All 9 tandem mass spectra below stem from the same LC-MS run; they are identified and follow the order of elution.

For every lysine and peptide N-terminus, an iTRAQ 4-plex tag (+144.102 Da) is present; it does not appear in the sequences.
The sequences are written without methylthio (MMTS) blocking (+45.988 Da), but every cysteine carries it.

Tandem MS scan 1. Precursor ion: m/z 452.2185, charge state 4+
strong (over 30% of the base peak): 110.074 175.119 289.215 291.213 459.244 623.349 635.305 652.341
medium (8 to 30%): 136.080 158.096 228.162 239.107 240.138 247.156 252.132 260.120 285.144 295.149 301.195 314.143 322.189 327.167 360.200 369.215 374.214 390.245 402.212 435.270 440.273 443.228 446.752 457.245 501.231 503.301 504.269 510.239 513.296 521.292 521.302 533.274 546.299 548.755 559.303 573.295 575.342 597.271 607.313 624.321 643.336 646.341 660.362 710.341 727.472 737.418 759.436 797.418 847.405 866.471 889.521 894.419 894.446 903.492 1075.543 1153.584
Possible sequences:
#1 YRGMIESDGGHFHR (almost certain)
Chemical formula: C75[13C]3H116N25[15N]O22S
Theoretical neutral mass: 1804.8549 Da
Explained intensity: 33%
Cleavages seen: 7 of 13
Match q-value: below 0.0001
From protein: Small ribosomal subunit protein bS6 (rpsF, B5EPA0)
Protein positions: 25-38
Species: Acidithiobacillus ferrooxidans
Fragment ions: immonium H (110.074) | y1 (175.119) | y2-17 (295.149) | y5^2 (327.167) | b5-18^2 (374.214) | y3 (459.244) | b3-17 (504.269) | b3 (521.292) | b8^2 (548.755) | b10-17^2 (597.271) | b4-17 (635.305) | b4 (652.341) | y6 (710.341) | b6 (894.446)

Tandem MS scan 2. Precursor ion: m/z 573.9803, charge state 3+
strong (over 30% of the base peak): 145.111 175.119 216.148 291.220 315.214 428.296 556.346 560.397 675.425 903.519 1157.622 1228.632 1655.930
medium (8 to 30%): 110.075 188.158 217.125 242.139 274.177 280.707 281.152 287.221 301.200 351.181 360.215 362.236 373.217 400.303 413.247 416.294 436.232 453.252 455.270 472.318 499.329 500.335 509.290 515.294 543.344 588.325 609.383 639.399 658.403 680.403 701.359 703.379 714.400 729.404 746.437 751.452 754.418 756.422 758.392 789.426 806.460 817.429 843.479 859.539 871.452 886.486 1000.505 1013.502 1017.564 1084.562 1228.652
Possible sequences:
#1 AVIAGM(+15.99)NPMDLKR (almost certain)
Chemical formula: C68[13C]6H130N20[15N]2O20S2
Theoretical neutral mass: 1718.9415 Da
Explained intensity: 46%
Cleavages seen: 10 of 12
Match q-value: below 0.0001
From protein: Chaperonin GroEL (groEL, B5EN19)
Protein positions: 106-118
Species: Acidithiobacillus ferrooxidans
Fragment ions: y1 (175.119) | b1 (216.148) | y3^2 (280.707) | a2 (287.221) | b2 (315.214) | a3 (400.303) | b3 (428.296) | b4 (499.329) | y7^2 (509.290) | y3 (560.397) | y4-17 (658.403) | y4 (675.425) | b6 (703.379) | int. PMDLK (729.404) | y5-17 (789.426) | y5 (806.460) | b7 (817.429) | y6-17 (886.486) | y6 (903.519) | y7 (1017.564) | y9-64 (1157.622) | y10-64 (1228.652)

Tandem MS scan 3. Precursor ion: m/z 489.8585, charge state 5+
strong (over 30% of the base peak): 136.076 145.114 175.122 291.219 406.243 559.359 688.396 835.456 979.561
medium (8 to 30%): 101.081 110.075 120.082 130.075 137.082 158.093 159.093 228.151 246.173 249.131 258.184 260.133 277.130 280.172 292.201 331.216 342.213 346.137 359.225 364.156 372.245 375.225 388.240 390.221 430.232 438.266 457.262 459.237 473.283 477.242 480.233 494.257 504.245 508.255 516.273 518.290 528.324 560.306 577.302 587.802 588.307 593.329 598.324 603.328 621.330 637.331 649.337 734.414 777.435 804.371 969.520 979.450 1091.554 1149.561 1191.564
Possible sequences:
#1 INPEHRAETVQTLYGWDK (highly likely)
Chemical formula: C104[13C]6H169N29[15N]2O32
Theoretical neutral mass: 2444.2692 Da
Explained intensity: 18%
Cleavages seen: 5 of 17
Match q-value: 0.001
From protein: Heterodisulfide reductase subunit B (DN052_09280, A0A2W1K1P5)
Protein positions: 72-89
Species: Acidithiobacillus ferrooxidans
Fragment ions: immonium Y (136.076) | immonium W (159.093) | y1 (291.219) | y2 (406.243) | b9-18^2 (587.802) | b9-17^2 (588.307) | b4 (598.324) | b10-18^2 (637.331) | y4 (649.337) | b8 (1091.554)

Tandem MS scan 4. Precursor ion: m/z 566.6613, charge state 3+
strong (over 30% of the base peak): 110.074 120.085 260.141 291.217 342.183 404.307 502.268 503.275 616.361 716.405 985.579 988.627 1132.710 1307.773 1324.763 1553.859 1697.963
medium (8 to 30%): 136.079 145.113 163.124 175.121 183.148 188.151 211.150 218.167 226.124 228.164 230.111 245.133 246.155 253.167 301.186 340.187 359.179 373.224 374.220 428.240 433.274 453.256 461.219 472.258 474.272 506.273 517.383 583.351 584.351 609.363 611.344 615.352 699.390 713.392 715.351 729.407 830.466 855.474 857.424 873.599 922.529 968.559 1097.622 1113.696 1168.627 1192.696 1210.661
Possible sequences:
#1 TQPLEIRPLMISR (almost certain)
Chemical formula: C72[13C]3H132N21[15N]O20S
Theoretical neutral mass: 1696.9780 Da
Explained intensity: 32%
Cleavages seen: 7 of 12
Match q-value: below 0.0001
Fragment ions: y1 (175.121) | b1 (246.155) | int. PLE (340.187) | int. PLM (342.183) | b2 (374.220) | y7-17^2 (428.240) | b3-18 (453.256) | y4 (506.273) | b4 (584.351) | y6-17 (699.390) | b5 (713.392) | y6 (716.405) | y7-17 (855.474) | y8-17 (968.559) | y8 (985.579) | y9-17 (1097.622) | b9 (1192.696) | y11-17 (1307.773) | y11 (1324.763)

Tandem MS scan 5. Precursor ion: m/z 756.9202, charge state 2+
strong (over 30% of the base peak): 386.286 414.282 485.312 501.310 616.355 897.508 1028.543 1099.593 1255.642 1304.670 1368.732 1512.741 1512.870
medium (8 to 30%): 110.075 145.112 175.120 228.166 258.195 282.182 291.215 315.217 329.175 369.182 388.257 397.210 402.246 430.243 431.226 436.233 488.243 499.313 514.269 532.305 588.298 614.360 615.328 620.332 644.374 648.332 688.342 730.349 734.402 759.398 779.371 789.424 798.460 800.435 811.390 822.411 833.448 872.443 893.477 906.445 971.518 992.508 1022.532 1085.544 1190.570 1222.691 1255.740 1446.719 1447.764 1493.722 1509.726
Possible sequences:
#1 LGVAMPLADAAAIR (highly likely)
Chemical formula: C64[13C]3H117N18[15N]O18S
Theoretical neutral mass: 1511.8616 Da
Explained intensity: 38%
Cleavages seen: 7 of 13
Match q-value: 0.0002
From protein: 2-octaprenyl-6-methoxyphenyl hydroxylase (DN052_08485, A0A2W1KPK5)
Protein positions: 64-77
Species: Acidithiobacillus ferrooxidans
Fragment ions: y1 (175.120) | b1 (258.195) | int. PLA (282.182) | b2 (315.217) | a3 (386.286) | b3 (414.282) | b4 (485.312) | y5 (501.310) | b5 (616.355) | y9 (897.508) | y10 (1028.543) | y11 (1099.593) | parent (1512.870)

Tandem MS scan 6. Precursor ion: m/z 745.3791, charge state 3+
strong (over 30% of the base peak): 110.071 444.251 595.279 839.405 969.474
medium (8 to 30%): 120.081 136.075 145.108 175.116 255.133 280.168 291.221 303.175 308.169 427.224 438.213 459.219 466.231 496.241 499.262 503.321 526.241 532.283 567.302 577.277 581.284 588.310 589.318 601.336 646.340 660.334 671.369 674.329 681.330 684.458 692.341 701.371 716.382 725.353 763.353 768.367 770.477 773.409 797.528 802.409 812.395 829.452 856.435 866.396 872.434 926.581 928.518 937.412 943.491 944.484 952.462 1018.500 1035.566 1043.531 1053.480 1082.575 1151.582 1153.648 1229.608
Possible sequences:
#1 YASEPFVDVLPFGSHPATR (almost certain)
Chemical formula: C101[13C]3H152N25[15N]O29
Theoretical neutral mass: 2233.1290 Da
Explained intensity: 50%
Cleavages seen: 13 of 18
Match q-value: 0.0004
From protein: N-acetyl-gamma-glutamyl-phosphate reductase (argC, B5EQH6)
Protein positions: 266-284
Species: Acidithiobacillus ferrooxidans
Fragment ions: immonium H (110.071) | immonium F (120.081) | immonium Y (136.075) | intact tag (145.108) | y1 (175.116) | b1 (308.169) | y4-17 (427.224) | y4 (444.251) | int. PFVD (459.219) | b3 (466.231) | int. PFGSH (526.241) | b4-18 (577.277) | b4 (595.279) | int. PFVDVL (671.369) | b5-18 (674.329) | b5 (692.341) | y7 (725.353) | b6 (839.405) | y8 (872.434) | b16^2 (944.484) | y9-17 (952.462) | y9 (969.474) | b8 (1053.480) | y10 (1082.575)

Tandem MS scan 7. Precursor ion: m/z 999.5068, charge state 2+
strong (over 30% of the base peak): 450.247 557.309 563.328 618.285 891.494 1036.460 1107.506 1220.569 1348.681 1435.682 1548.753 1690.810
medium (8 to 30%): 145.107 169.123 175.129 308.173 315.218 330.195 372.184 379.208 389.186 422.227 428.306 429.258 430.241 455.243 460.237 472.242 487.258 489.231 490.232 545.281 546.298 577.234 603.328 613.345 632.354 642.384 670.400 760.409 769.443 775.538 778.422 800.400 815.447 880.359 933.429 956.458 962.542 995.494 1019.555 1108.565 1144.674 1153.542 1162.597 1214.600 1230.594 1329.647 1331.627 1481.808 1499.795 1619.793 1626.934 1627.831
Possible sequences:
#1 YAAISQLAGVFDENAER (almost certain)
Chemical formula: C85[13C]3H136N23[15N]O29
Theoretical neutral mass: 1996.9976 Da
Explained intensity: 53%
Cleavages seen: 11 of 16
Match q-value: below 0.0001
From protein: UDP-N-acetylglucosamine 3-dehydrogenase (gnnA, B7JA34)
Protein positions: 22-38
Species: Acidithiobacillus ferrooxidans
Fragment ions: intact tag (145.107) | b1 (308.173) | b2 (379.208) | b3 (450.247) | y4 (489.231) | y8^2 (490.232) | b4 (563.328) | y5 (618.285) | b5-18 (632.354) | b6-18 (760.409) | b6 (778.422) | y7 (880.359) | b7 (891.494) | b8 (962.542) | b9 (1019.555) | y9 (1036.460) | y10 (1107.506) | y11 (1220.569) | y12-17 (1331.627) | y13 (1435.682) | y14 (1548.753) | y15 (1619.793) | y16 (1690.810)

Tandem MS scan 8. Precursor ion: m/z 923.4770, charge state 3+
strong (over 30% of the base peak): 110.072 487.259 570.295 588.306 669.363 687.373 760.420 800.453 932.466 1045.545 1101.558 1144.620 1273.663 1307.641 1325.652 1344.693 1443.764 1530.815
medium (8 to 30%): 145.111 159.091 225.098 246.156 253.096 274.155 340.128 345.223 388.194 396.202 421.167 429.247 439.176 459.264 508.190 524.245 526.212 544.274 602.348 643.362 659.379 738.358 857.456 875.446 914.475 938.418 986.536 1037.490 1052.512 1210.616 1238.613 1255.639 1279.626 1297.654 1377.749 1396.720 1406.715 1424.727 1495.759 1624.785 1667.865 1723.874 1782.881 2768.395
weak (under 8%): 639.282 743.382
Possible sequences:
#1 ENVTVIWDHSVAEVLGDASGVTGLR (almost certain)
Chemical formula: C118[13C]3H194N33[15N]O40
Theoretical neutral mass: 2767.4263 Da
Explained intensity: 89%
Cleavages seen: 20 of 24
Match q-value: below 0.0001
From protein: Thioredoxin reductase (trxB, A0A2W1KTR6)
Protein positions: 201-225
Species: Acidithiobacillus ferrooxidans
Fragment ions: immonium H (110.072) | immonium W (159.091) | int. HS (225.098) | a1 (246.156) | b1 (274.155) | y3 (345.223) | b2 (388.194) | y4-17 (429.247) | a3 (459.264) | b3 (487.259) | b4-18 (570.295) | b4 (588.306) | y6 (602.348) | a5 (659.379) | b5-18 (669.363) | b5 (687.373) | y8 (760.420) | b6 (800.453) | y9-18 (857.456) | y9 (875.446) | y10-18 (914.475) | y10 (932.466) | b7 (986.536) | y11 (1045.545) | b8 (1101.558) | y12 (1144.620) | a9 (1210.616) | b9 (1238.613) | y13-18 (1255.639) | y13 (1273.663) | b24^2 (1297.654) | b10-18 (1307.641) | b10 (1325.652) | y14 (1344.693) | a11 (1396.720) | b11-18 (1406.715) | b11 (1424.727) | y15 (1443.764) | b12 (1495.759) | y16 (1530.815) | b13 (1624.785) | y17 (1667.865) | b14 (1723.874) | y18 (1782.881) | parent (2768.395)

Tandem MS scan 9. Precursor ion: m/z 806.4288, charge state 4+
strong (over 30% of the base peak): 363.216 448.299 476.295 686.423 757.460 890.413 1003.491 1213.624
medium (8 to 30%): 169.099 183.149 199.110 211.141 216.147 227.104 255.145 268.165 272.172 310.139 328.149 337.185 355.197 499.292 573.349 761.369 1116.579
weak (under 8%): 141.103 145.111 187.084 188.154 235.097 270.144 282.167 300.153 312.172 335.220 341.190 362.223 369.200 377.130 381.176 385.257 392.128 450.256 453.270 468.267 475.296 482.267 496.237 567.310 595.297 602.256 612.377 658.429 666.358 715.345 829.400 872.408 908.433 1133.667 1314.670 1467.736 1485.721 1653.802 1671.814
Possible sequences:
#1 AFLPLAPETPAVSLGEGNTPLIECINLPR (almost certain)
Chemical formula: C142[13C]3H236N35[15N]O42S2
Theoretical neutral mass: 3221.6950 Da
Explained intensity: 80%
Cleavages seen: 18 of 28
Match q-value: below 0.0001
Fragment ions: int. LP-28 (183.149) | a1 (188.154) | int. LP (211.141) | b1 (216.147) | y2-17 (255.145) | int. PAV (268.165) | int. TPA (270.144) | y2 (272.172) | int. LGE (300.153) | int. PET-18 (310.139) | int. PET (328.149) | a2 (335.220) | b2 (363.216) | int. CIN (377.130) | y3 (385.257) | int. IEC (392.128) | a3 (448.299) | int. PLIE (453.270) | b3 (476.295) | y4-17 (482.267) | int. PETPA (496.237) | y4 (499.292) | b4 (573.349) | y5 (612.377) | b5 (686.423) | int. PLIECI (715.345) | b6 (757.460) | y6 (761.369) | y7-18 (872.408) | y7 (890.413) | y8 (1003.491) | y9 (1116.579) | y10 (1213.624) | y11 (1314.670) | y13-18 (1467.736) | y13 (1485.721) | y15-18 (1653.802) | y15 (1671.814)

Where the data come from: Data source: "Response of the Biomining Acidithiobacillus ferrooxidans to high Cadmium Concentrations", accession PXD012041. The specimen is from Acidithiobacillus ferrooxidans ATCC 53993. Cells washed, sonicated; proteins precipitated, reduced (TCEP), alkylated (MMTS), trypsin-digested, iTRAQ 4-plex labelled (114 control, 115 adapted 100 mM CdSO4, 116 75 mM CdSO4 shock), pooled; nanoLC C18 250 min gradient, TripleTOF 5600 IDA. Sample details: strain: ATCC 53993; material: cells; itraq mix: control (114), adapted to 100 mM CdSO4 (115), 60 min shock in 75 mM CdSO4 (116). Proteolysis was carried out with trypsin. MS instrument: TripleTOF 5600.